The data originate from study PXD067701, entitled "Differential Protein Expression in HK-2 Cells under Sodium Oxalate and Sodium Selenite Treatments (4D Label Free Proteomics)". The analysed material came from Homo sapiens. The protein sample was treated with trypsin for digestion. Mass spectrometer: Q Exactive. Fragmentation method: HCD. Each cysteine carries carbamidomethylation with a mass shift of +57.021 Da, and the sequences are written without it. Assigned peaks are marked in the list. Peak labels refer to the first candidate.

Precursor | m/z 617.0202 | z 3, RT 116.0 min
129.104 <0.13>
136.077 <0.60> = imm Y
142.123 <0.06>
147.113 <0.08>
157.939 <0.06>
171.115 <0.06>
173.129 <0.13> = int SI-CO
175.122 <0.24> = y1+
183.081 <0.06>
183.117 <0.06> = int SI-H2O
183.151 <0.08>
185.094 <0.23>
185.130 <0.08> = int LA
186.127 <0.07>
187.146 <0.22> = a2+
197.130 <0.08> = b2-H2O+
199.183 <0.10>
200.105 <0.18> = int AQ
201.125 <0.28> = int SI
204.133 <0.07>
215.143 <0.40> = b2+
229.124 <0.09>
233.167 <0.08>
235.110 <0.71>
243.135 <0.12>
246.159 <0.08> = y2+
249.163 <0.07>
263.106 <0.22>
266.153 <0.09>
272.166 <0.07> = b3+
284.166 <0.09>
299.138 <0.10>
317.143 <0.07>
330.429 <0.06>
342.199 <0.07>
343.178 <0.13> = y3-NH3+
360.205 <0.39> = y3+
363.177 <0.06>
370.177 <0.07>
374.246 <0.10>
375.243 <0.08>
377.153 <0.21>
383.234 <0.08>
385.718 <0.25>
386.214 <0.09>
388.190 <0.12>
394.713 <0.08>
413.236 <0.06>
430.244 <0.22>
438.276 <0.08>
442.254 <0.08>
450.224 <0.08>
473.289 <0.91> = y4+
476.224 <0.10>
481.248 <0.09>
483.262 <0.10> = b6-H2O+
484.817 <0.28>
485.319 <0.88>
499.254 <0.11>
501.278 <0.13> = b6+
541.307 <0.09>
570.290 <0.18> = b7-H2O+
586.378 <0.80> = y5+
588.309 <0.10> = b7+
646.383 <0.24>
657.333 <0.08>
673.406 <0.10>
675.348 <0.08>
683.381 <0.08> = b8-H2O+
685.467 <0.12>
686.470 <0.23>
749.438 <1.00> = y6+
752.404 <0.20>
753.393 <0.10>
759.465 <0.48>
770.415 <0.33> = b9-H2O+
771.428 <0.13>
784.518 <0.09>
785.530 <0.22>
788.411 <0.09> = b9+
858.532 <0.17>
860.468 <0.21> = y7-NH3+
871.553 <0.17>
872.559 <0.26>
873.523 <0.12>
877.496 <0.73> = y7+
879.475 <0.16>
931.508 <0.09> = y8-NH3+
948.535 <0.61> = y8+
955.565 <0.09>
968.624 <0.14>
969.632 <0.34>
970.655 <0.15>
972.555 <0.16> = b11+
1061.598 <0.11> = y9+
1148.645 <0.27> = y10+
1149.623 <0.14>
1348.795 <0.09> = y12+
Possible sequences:
#1 ITGSAASISLAQYLINAR, high, 99%
Modified residues: none
Elemental formula: C81H137N23O26
Calculated monoisotopic mass: 1848.0105 Da
Mass error: +15.3 ppm
Explained intensity: 48%
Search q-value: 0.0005
Protein match: Poly(rC)-binding protein 1 (PCBP1, Q15365)
Species: Homo sapiens
Peptide ends: one end was not made by the enzyme